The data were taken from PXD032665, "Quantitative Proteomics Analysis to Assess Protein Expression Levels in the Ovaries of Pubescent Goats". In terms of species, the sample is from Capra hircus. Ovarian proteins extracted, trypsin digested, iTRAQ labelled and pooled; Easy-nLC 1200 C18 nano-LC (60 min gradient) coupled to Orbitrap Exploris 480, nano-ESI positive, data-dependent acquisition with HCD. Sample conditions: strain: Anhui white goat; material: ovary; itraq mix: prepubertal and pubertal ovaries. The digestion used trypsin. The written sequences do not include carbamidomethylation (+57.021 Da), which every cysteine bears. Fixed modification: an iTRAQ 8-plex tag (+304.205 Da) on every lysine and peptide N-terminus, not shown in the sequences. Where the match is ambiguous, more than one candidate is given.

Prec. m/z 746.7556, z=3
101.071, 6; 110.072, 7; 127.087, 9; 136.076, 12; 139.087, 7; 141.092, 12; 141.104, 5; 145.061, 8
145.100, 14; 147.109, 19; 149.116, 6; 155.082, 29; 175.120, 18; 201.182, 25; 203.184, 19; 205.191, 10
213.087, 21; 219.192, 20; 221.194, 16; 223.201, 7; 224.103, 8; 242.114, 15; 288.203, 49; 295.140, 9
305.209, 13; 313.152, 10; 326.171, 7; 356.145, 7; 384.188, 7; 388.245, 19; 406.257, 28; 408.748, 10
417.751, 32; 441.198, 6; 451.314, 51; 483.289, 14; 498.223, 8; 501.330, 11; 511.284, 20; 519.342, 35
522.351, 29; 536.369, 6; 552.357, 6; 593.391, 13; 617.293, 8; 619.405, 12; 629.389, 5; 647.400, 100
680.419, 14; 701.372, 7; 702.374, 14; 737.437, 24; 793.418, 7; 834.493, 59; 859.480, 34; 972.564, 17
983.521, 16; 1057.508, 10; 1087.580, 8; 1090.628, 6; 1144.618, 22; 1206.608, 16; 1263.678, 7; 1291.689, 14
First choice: TIQPDLN[Deamidated]GFIPGSAAK
Confidence: high
Monoisotopic mass: 2237.2517 Da
Matched intensity: 60%
Backbone bonds with an ion: 14 of 15
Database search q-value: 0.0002
Source protein: RALBP1 associated Eps domain containing 1 (REPS1, A0A452FPD2)
Order not fixed by the main ion series: P4-D5
Peak assignments:
  647.400 b3
  834.493 y6
  451.314 y1
  519.342 b2
  859.480 b5
  417.751 y6++
  155.082 int. PG
  522.351 y2
  406.257 b1
  737.437 y5
  1144.618 b8
  213.087 int. PD
  972.564 b6
  242.114 int. PGS
  1291.689 b9
  680.419 y4
  593.391 y3
  305.209 cleaved tag
  619.405 a3
  501.330 b2-H2O
  408.748 y6-H2O++
  127.087 int. PG-CO
  224.103 int. PGS-H2O
  1087.580 b7
  145.061 int. GS
  326.171 int. PDL
  384.188 int. PGSAA
  1263.678 a9
  441.198 int. PDLN[Deamidated]
  101.071 imm Q
  629.389 b3-H2O